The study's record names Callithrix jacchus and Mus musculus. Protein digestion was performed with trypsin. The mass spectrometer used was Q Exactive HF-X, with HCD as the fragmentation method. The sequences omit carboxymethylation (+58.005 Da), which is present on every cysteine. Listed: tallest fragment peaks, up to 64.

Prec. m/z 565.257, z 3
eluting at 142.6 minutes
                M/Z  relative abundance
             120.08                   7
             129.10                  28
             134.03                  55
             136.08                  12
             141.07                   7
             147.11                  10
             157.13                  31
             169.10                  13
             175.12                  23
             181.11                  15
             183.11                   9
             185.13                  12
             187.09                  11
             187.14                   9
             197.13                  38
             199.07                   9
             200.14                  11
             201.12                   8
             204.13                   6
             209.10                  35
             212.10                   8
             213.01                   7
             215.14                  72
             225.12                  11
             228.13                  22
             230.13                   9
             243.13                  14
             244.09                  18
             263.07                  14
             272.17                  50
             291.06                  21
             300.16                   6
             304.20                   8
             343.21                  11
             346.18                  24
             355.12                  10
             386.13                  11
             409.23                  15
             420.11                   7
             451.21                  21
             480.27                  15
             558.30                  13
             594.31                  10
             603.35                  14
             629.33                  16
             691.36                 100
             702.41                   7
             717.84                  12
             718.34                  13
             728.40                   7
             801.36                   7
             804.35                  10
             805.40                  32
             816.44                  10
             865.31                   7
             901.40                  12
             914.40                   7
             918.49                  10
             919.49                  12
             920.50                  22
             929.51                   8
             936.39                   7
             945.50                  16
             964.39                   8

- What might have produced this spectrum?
  ELCEENLNPNAHPR, 99%

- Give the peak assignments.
  175.12 (y1+), 215.14 (a2+), 225.12 (b2-H2O+), 243.13 (b2+), 272.17 (y2+), 346.18 (y6++), 386.13 (b3-H2O+), 409.23 (y3+), 420.11 (int CEE), 480.27 (y4+), 594.31 (y5+), 691.36 (y6+), 805.40 (y7+), 918.49 (y8+)

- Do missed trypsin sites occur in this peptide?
  None were missed.

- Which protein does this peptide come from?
  Disks large-associated protein 1 (Dlgap1, Q9D415, Mus musculus), residues 866 to 879; number of other genes with the same peptide: 1.

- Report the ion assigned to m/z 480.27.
  Ion: y4+. m/z: 480.27. Corresponds to the last 4 residues (AHPR), charge 1+.

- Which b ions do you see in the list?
  b2.